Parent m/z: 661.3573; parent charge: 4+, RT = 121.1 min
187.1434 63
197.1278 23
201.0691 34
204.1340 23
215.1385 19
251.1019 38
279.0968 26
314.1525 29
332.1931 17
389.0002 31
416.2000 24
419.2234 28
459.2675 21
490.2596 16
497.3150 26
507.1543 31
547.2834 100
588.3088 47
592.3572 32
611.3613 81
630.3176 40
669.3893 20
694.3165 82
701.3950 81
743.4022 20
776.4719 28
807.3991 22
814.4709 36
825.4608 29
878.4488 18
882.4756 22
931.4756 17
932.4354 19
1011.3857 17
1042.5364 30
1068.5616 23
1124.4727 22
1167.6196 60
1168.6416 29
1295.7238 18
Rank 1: RILNNVDGWVKPGTLTALM(ox)GASGAGK
Confidence: 99%
PTMs: oxidation on M19
Elemental formula: C115H192N34O35S
Calculated monoisotopic mass: 2641.4010 Da
Error: -0.3 ppm
Matched intensity: 58%
Cleavages seen: 15 of 25
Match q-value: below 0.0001
Precursor neutral mass: 2641.400 Da
Residues whose order the peaks leave open: R1-N4, V6-D7, P12-T16, G23-A24, G25-K26
Interpreted peaks: [(204.1340, "y2+ +GK"), (332.1931, "y4+ +GA"), (419.2234, "y5+ +S"), (490.2596, "y6+ +A"), (547.2834, "y7+ +G"), (694.3165, "y8+ +M(ox)"), (807.3991, "y9+ +L"), (878.4488, "y10+ +A"), (497.3150, "b4+"), (611.3613, "b5+ +N"), (825.4608, "b7+ +VD"), (882.4756, "b8+ +G"), (1068.5616, "b9+ +W"), (1167.6196, "b10+ +V"), (1295.7238, "b11+ +K"), (630.3176, "y8-CH4SO+"), (743.4022, "y9-CH4SO+"), (588.3088, "y13-H2O++"), (187.1434, "TL-CO internal"), (197.1278, "TL-H2O internal"), (215.1385, "TL internal")]

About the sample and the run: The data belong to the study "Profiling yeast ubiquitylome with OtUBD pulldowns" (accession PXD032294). Material from Saccharomyces cerevisiae was analysed. Conditions of this sample: material: whole cell lysate, affinity pulldown eluate; medium: YPD; time: mid-exponential phase. The protein sample was treated with trypsin for digestion. Instrument for these spectra: Q Exactive.